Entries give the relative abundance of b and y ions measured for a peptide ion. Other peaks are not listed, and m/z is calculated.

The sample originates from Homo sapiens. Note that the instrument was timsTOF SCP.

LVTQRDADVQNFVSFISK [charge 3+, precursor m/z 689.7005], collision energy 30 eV
314.207 45 "b3"
450.233 50 "b8(2+)"
471.258 49 "y8(2+)"
494.297 46 "y4"
499.767 76 "b9(2+)"
535.287 69 "y9(2+)"
563.796 100 "b10(2+)"
581.329 60 "y5"
584.822 57 "y10(2+)"
598.367 12 "b5"
620.818 29 "b11(2+)"
680.398 60 "y6"
694.352 71 "b12(2+)"
735.367 43 "y13(2+)"
743.886 56 "b13(2+)"
784.431 43 "b7"
787.402 66 "b14(2+)"
827.466 38 "y7"
899.458 34 "b8"
927.971 41 "y16(2+)"
941.509 49 "y8"
977.505 63 "y17(2+)"
998.527 36 "b9"
1069.568 33 "y9"
1126.585 26 "b10"
1240.628 46 "b11"

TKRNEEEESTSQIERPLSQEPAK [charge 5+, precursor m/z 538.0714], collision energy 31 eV
315.203 69 "y3"
379.693 7 "b6(2+)"
444.215 95 "b7(2+)"
444.245 69 "y4"
508.736 98 "b8(2+)"
513.291 96 "y9(2+)"
552.252 85 "b9(2+)"
577.812 100 "y10(2+)"
634.354 17 "y11(2+)"
659.336 69 "y6"
698.383 83 "y12(2+)"
758.379 14 "b6"
887.422 36 "b7"
1016.464 36 "b8"
1291.576 37 "b11"

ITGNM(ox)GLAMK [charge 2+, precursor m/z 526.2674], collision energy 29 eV
462.274 36 "y4"
533.239 28 "b5"
590.260 63 "b6"
666.331 100 "y6"
774.381 64 "b8"
780.374 45 "y7"
837.396 55 "y8"
905.422 60 "b9"
938.443 63 "y9"

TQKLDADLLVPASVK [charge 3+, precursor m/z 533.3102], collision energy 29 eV
333.213 35 "y3"
501.303 100 "y5"
600.372 33 "y6"
657.357 11 "b6"
713.456 14 "y7"
772.384 25 "b7"
885.468 20 "b8"
998.552 61 "b9"

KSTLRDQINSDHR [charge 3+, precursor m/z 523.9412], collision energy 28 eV
293.687 44 "b5(2+)"
312.178 58 "y2"
314.644 38 "y5(2+)"
427.205 34 "y3"
430.266 33 "b4"
471.772 32 "b8(2+)"
514.237 30 "y4"
528.793 33 "b9(2+)"
572.309 47 "b10(2+)"
586.367 19 "b5"
628.280 29 "y5"
629.823 40 "b11(2+)"
677.845 3 "y11(2+)"
698.352 37 "b12(2+)"
721.361 100 "y12(2+)"
741.364 7 "y6"
869.422 25 "y7"
984.449 19 "y8"
1140.550 23 "y9"

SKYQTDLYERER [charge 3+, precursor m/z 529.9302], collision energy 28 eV
216.134 16 "b2"
230.635 16 "y3(2+)"
304.162 22 "y2"
362.169 17 "b6(2+)"
376.688 7 "y5(2+)"
379.198 37 "b3"
433.230 51 "y6(2+)"
460.263 18 "y3"
490.743 30 "y7(2+)"
507.256 18 "b4"
541.267 16 "y8(2+)"
589.305 14 "y4"
605.297 82 "y9(2+)"
608.304 24 "b5"
686.828 100 "y10(2+)"
707.336 28 "b11(2+)"
723.331 10 "b6"
750.876 19 "y11(2+)"
752.369 11 "y5"
836.415 16 "b7"
865.453 15 "y6"
980.480 19 "y7"
1081.527 14 "y8"

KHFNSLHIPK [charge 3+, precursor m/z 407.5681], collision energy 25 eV
244.166 43 "y2"
266.161 42 "b2"
304.200 83 "y5(2+)"
357.250 59 "y3"
404.737 100 "y7(2+)"
413.230 79 "b3"
432.727 24 "b7(2+)"
494.309 83 "y4"
527.273 90 "b4"
537.796 84 "b9(2+)"
546.801 60 "y9(2+)"
607.393 47 "y5"
614.305 70 "b5"
694.425 73 "y6"
727.389 79 "b6"
808.468 34 "y7"
864.448 13 "b7"
955.536 7 "y8"
977.532 7 "b8"

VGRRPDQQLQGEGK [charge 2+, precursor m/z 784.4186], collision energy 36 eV
313.198 79 "b3"
469.299 100 "b4"
631.341 43 "y6"
681.379 67 "b6"
759.400 31 "y7"
887.458 51 "y8"

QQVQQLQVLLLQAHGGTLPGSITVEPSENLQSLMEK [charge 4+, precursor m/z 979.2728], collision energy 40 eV
484.251 100 "b4"
607.312 50 "y5"
638.316 91 "y11(2+)"
725.394 39 "b6"
752.372 97 "y13(2+)"
1055.592 91 "b20(2+)"
1275.625 30 "y11"
1404.667 9 "y12"

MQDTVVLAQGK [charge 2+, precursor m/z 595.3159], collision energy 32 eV
332.193 56 "y3"
375.133 74 "b3"
403.230 100 "y4"
476.181 32 "b4"
516.314 42 "y5"
575.249 43 "b5"
615.382 92 "y6"
674.318 23 "b6"
714.451 26 "y7"
787.402 28 "b7"
815.499 54 "y8"
930.525 19 "y9"
1058.584 5 "y10"

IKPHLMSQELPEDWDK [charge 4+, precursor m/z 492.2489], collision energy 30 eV
262.140 45 "y2"
360.715 43 "b6(2+)"
395.174 44 "y6(2+)"
404.231 36 "b7(2+)"
448.219 11 "y3"
468.260 40 "b8(2+)"
476.298 18 "b4"
532.781 54 "b9(2+)"
563.246 45 "y4"
589.382 25 "b5"
692.289 42 "y5"
720.423 27 "b6"
789.341 100 "y6"
807.455 31 "b7"
902.425 30 "y7"
935.513 30 "b8"
1064.556 26 "b9"